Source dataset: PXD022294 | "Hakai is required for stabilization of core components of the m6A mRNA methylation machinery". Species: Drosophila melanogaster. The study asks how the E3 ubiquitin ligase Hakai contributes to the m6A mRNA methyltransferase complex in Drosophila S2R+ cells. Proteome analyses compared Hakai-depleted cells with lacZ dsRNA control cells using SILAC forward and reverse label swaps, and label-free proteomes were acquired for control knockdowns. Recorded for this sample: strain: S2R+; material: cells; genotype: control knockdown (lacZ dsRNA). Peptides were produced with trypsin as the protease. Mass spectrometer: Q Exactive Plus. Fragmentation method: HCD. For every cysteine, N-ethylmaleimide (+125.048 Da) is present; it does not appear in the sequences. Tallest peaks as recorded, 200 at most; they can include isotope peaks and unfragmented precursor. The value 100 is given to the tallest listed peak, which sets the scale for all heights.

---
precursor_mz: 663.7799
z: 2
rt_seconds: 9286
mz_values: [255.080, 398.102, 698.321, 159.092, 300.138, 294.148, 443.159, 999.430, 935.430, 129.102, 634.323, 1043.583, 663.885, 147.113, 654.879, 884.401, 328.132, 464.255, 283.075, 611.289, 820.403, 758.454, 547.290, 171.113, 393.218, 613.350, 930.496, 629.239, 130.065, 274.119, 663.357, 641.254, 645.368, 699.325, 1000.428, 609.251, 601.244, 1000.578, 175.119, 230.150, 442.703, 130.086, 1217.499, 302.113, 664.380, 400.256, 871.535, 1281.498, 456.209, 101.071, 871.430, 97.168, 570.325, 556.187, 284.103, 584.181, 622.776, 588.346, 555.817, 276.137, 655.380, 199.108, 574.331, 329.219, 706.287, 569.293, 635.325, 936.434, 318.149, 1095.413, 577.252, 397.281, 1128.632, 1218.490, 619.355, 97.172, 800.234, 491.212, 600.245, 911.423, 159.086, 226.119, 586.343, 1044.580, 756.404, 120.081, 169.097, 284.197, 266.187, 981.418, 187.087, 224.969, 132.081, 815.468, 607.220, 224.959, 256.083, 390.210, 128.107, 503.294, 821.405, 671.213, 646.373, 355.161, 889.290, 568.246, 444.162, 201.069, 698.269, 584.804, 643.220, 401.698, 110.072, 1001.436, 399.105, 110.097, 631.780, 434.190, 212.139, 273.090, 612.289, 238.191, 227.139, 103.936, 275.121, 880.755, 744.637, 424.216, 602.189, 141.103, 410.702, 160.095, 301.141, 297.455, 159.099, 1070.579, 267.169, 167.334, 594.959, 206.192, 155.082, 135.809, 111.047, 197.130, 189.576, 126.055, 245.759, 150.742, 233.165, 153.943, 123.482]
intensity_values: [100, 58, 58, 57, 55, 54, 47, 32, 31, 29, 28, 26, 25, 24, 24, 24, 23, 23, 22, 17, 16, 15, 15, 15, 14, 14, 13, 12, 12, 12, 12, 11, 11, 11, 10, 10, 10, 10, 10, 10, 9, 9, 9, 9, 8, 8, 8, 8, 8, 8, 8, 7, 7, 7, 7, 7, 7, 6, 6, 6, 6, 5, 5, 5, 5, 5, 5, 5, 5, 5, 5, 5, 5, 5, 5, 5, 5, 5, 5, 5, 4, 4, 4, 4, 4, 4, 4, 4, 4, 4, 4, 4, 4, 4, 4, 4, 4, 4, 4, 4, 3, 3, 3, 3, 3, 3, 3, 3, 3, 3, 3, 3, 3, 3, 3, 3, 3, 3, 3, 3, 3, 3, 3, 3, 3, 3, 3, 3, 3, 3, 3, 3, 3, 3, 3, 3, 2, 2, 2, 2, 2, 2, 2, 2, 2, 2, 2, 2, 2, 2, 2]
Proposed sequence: CVDWSM[Oxidation]AVM[Oxidation]K (99%)
Cleavages seen: 8 of 9
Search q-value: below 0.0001
Protein's organism: Drosophila melanogaster
Order not shown by the fragments: C1-V2
Labelled peaks: 129.102 -> y1-H2O; 130.086 -> y1-NH3; 147.113 -> y1; 159.092 -> W immonium; 160.095 -> W immonium M+1; 201.069 -> a1; 230.150 -> y2-CH4SO; 276.137 -> y2-H2O; 294.148 -> y2; 300.138 -> a2; 301.141 -> a2 M+1; 318.149 -> M[Oxidation]AV internal; 328.132 -> b2; 329.219 -> y3-CH4SO; 393.218 -> y3; 400.256 -> y4-CH4SO; 410.702 -> y7-CH4SO^2; 434.190 -> y7-NH3^2; 442.703 -> y7^2; 443.159 -> b3; 444.162 -> b3 M+1; 464.255 -> y4; 491.212 -> y8-H2O^2; 547.290 -> y5-CH4SO; 601.244 -> a4; 611.289 -> y5; 612.289 -> y5 M+1; 629.239 -> b4; 631.780 -> parent-CH4SO^2; 634.323 -> y6-CH4SO; 635.325 -> y6-CH4SO M+1; 698.321 -> y6; 699.325 -> y6 M+1; 820.403 -> y7-CH4SO; 821.405 -> y7-CH4SO M+1; 884.401 -> y7; 935.430 -> y8-CH4SO; 936.434 -> y8-CH4SO M+1; 981.418 -> y8-H2O; 999.430 -> y8; 1000.428 -> y8 M+1; 1001.436 -> y8 M+2